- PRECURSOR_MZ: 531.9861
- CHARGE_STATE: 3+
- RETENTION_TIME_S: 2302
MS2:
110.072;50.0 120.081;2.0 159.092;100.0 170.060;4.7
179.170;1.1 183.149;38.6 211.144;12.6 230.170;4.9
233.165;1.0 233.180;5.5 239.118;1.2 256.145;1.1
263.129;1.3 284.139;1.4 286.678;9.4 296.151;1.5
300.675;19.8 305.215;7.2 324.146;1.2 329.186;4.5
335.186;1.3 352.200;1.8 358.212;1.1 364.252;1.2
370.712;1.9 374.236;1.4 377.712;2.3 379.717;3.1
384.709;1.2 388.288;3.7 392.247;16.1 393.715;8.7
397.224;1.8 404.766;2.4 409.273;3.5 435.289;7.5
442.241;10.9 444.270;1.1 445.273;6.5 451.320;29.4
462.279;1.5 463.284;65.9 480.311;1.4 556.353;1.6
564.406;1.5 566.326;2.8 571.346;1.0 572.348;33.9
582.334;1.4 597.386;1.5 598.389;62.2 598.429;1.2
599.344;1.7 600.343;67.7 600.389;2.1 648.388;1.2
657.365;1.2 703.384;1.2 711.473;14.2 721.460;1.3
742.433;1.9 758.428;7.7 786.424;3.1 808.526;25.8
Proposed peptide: [TMTpro]-SAHWPIFK[TMTpro] (almost certain, 99%)
Precursor mass error: +2.5 ppm
Intensity explained: 89%
Bond coverage: 7 of 7
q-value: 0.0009
Protein match: Eukaryotic translation initiation factor 3 subunit B (EIF3B, P55884)
Location: 423-430
Protein's organism: Homo sapiens
Measured neutral mass: 1592.936 Da
Residues whose order the peaks leave open: none
Labelled peaks: {"451.32": "y1", "598.39": "y2", "711.47": "y3", "808.53": "y4", "404.77": "y4^2+", "392.25": "b1", "463.28": "b2", "600.34": "b3", "300.68": "b3^2+", "786.42": "b4", "393.72": "b4^2+", "442.24": "b5^2+", "445.27": "b2-18", "582.33": "b3-18", "384.71": "b4-18^2+", "364.25": "a1", "435.29": "a2", "572.35": "a3", "758.43": "a4", "183.15": "int. PI-28", "211.14": "int. PI", "256.15": "int. WP-28", "284.14": "int. WP", "296.15": "int. HW-28", "324.15": "int. HW", "358.21": "int. PIF", "397.22": "int. WPI", "110.07": "immonium H", "120.08": "immonium F", "159.09": "immonium W", "305.22": "intact tag"}

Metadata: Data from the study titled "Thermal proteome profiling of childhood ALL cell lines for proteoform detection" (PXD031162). organism=Homo sapiens. Sample details: material: cells; health: childhood B cell precursor acute lymphoblastic leukemia; extract: soluble protein after heat treatment; fraction: 56. Cleaved with trypsin. Recorded with HCD fragmentation (instrument: Q Exactive HF).